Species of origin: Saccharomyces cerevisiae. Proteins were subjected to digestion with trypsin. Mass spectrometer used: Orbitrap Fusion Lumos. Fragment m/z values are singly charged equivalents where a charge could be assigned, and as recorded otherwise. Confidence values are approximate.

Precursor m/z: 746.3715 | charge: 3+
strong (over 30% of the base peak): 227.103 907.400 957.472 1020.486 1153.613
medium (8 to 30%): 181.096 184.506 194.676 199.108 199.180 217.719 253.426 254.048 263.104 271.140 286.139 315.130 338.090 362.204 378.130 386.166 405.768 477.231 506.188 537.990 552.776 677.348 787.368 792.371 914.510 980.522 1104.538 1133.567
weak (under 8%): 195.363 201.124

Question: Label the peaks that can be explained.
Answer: [(362.204, "y3+ +SQK"), (477.231, "y4+ +D"), (677.348, "y6+ +SI"), (792.371, "y7+ +D"), (907.400, "y8+ +D"), (1020.486, "y9+ +L"), (1133.567, "y10+ +L"), (787.368, "b6+"), (957.472, "b8+ +LG"), (1104.538, "b9+ +F"), (552.776, "b9++"), (201.124, "internal SI")]

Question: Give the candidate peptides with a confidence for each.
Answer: [Acetyl]-MNKEELLGFLLDDSIDSQK, probability 99%

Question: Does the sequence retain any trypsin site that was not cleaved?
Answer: 1; cleavage was missed after K3.

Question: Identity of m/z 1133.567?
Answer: The annotation at m/z 1133.567 is y10+, which stands for the last 10 residues (LLDDSIDSQK), charge 1+.

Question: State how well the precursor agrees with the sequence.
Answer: The calculated value is m/z 746.3717, and the resulting error is -0.3 ppm.

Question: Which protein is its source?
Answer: Uncharacterized protein YKL023W (YKL023W, P36103), residues 1 to 19.